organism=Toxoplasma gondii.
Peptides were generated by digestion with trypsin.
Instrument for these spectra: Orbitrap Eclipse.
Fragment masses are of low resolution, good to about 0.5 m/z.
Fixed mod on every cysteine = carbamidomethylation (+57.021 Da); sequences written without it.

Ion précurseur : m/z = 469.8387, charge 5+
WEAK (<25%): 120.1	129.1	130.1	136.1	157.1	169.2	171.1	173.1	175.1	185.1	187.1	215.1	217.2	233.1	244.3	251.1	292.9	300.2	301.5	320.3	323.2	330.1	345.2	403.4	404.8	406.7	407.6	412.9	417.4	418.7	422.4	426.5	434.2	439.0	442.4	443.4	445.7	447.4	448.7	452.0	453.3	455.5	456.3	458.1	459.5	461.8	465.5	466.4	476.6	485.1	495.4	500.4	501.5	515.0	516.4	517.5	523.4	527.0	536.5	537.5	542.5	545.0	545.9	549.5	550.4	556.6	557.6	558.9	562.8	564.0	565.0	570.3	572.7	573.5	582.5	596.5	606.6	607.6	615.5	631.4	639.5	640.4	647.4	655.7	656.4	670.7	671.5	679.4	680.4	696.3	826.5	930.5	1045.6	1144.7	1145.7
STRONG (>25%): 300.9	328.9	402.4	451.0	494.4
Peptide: VDSEKHVDYAITSPFGGGRPGR
Probability correct: 99%
Lower-ranked matches: none in contention
Mods: none; Theoretical neutral mass: 2344.1560 Da; Error: +0.5 ppm; Bonds covered: 8 of 21; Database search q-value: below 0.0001; Source protein: Ribosomal protein RPS9 (TGRH88_062360, A0A7J6JUT1); Location: 150-171; Organism: Toxoplasma gondii; Measured neutral mass: 2344.157 Da
Labelled peaks:
immonium Y: 136.1
y1: 175.1
b2 or y2-NH3: 215.1
y3: 328.9
y8 2+: 402.4
b4-H2O: 412.9
y9 2+: 451.0
y4: 485.1
b9 2+: 537.5
b5: 558.9
b10 2+: 572.7